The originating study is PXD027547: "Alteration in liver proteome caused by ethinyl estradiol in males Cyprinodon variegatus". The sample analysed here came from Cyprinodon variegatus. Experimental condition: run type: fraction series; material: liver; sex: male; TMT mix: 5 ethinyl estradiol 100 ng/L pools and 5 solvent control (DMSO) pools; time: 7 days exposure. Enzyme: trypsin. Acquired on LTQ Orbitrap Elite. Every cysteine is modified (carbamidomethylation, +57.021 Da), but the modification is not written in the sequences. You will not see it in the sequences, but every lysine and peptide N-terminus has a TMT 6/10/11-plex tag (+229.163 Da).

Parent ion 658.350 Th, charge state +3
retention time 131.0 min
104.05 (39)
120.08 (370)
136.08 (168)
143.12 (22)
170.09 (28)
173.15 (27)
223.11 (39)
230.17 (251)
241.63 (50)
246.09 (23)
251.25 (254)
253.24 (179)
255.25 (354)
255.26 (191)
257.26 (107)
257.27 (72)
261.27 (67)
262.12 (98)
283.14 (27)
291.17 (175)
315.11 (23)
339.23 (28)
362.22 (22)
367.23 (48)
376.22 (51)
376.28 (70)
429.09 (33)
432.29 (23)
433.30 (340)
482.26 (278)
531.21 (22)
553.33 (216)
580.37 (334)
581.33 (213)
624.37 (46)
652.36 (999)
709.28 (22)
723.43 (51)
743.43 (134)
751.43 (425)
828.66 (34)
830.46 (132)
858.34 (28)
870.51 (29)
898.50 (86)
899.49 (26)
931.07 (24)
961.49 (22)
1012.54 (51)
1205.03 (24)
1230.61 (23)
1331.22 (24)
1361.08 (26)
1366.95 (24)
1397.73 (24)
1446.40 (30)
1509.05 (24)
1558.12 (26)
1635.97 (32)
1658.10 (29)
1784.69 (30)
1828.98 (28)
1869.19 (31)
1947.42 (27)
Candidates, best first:
1. HDVAVFNMSYFGK (confidence 99%)
Modifications: only the fixed ones
Chemical formula: C86[13C]8H139N19[15N]2O23S
Calculated monoisotopic mass: 1972.0282 Da
Order taken from the database: none
Labelled peaks: y1 = 376.28; y2 = 433.30; y3 = 580.37; y4 = 743.43; y5 = 830.46; y6 = 961.49; b1 = 367.23; b2 = 482.26; b2²⁺ = 241.63; b3 = 581.33; b3²⁺ = 291.17; b4 = 652.36; b5 = 751.43; b5²⁺ = 376.22; b6 = 898.50; b7 = 1012.54; b9 = 1230.61; a1 = 339.23; a3 = 553.33; a4 = 624.37; a5 = 723.43; a6 = 870.51; NM internal = 246.09; FN internal = 262.12; imm. M = 104.05; imm. F = 120.08; imm. Y = 136.08; cleaved tag = 230.17